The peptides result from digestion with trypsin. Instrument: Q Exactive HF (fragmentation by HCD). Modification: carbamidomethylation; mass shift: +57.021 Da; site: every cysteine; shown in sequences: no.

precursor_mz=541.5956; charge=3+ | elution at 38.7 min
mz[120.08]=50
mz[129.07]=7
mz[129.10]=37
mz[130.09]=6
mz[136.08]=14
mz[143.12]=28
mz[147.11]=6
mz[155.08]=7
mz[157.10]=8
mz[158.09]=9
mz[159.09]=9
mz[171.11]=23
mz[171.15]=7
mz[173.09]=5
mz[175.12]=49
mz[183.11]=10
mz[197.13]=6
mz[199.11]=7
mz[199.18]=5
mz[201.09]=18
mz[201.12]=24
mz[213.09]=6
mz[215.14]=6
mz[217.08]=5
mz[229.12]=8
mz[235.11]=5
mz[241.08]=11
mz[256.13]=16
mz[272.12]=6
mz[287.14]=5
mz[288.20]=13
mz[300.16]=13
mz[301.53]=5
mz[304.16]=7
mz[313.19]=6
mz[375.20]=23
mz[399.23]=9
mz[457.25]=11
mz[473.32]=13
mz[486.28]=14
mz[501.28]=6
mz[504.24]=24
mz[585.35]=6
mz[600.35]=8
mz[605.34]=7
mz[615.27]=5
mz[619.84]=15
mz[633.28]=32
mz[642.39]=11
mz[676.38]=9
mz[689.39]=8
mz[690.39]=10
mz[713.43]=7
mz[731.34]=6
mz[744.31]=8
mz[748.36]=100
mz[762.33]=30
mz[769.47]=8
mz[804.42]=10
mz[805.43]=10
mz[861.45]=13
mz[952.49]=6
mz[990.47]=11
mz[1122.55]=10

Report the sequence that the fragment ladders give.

Precursor at m/z 541.5956 and 3+, hence neutral mass 1621.765 Da.

The y ions, taken from the C-terminus, build up from water plus a proton (19.018):
y1 175.12: +156.10 = R
y2 304.16: +129.04 = E
y3 375.20: +71.04 = A
y4 504.24: +129.04 = E
y5 633.28: +129.04 = E
y6 762.33: +129.05 = E
End of the y ladder to MH+: 860.44 = residues not identified by this step

Reading from the N-terminal end, the b series starts at a proton (1.007):
b ion 399.23: +398.22 = residues not identified by this step
b ion 486.28: +87.05 = S
b ion 748.36: +262.08 = tentatively D + F, or D + M(+15.99), or M + M, order unknown
b ion 861.45: +113.09 = L/I
b ion 990.47: +129.02 = E

Sequence with mass gaps: [398.22]S[262.08]LEEEAER. I and L are not distinguished.

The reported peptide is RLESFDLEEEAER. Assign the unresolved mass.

398.22 Da is RLE, whose residues add up to 398.228.
262.08 Da is FD, whose residues add up to 262.095.
Calculated mass 1621.758 Da; observed 1621.765 Da.

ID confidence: 99%
Labelled peaks:
mz,ion
120.08,imm(F)
158.09,y1-NH3
173.09,internal EA-CO
175.12,y1
201.09,internal EA
201.12,internal DL-CO
217.08,internal ES
229.12,internal DL
235.11,internal SF
287.14,y2-NH3
304.16,y2
375.20,y3
399.23,b3
486.28,b4
504.24,y4
615.27,y5-H2O
633.28,y5
731.34,b6-NH3
744.31,y6-H2O
748.36,b6
762.33,y6
861.45,b7
990.47,b8